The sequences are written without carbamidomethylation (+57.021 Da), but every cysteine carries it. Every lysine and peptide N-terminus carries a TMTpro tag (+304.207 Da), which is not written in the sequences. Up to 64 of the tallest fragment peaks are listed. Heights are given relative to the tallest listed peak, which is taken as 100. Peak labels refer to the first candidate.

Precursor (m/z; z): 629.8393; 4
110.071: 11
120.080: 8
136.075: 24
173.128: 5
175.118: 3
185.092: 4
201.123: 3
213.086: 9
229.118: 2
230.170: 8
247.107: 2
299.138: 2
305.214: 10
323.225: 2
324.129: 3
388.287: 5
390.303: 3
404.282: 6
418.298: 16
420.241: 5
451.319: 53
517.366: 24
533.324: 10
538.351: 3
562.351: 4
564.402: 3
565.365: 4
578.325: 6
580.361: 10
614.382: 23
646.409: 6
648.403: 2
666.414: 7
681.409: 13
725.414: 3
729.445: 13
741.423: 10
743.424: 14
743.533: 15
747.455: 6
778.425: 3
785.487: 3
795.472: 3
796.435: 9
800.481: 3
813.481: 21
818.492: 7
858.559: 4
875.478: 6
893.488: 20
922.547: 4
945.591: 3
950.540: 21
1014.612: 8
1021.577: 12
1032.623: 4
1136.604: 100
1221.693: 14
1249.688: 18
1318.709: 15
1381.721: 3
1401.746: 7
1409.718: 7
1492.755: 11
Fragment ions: y1 451.319, y2 580.361, y3 681.409, y4 796.435, y5 893.488, b1 418.298, b2 565.365, b3 666.414, b4 813.481, b5 950.540, b6 1021.577, b7 1136.604, b8 1249.688, b9 1409.718, y2-H2O 562.351, y4-H2O 778.425, y5-H2O 875.478, b3-H2O 648.403, b4-H2O 795.472, b10-H2O 1492.755, a1 390.303, a4 785.487, a5 922.547, a8 1221.693, a9 1381.721, internal PD-CO 185.092, internal DI-CO 201.123, internal PD 213.086, internal DI 229.118, internal HAD 324.129, imm H 110.071, imm F 120.080, intact tag 305.214
Leading candidate: LFTFHADICTLPDTEK
ID confidence: near certain
Elemental formula: C102[13C]14H180N22[15N]4O33S | Calculated monoisotopic mass: 2515.3278 Da | Matched intensity: 62% | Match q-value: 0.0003 | Protein: Albumin (ALB, P02769) | Location: 529-544 | Neutral mass: 2515.328 Da

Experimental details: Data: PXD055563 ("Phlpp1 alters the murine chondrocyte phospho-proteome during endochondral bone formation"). Organism(s): Mus musculus. Recorded for this sample: material: chondrocytes; extract: total protein (unenriched); fraction: 02. Protein digestion was performed with trypsin. Spectrometer: Orbitrap Fusion Lumos.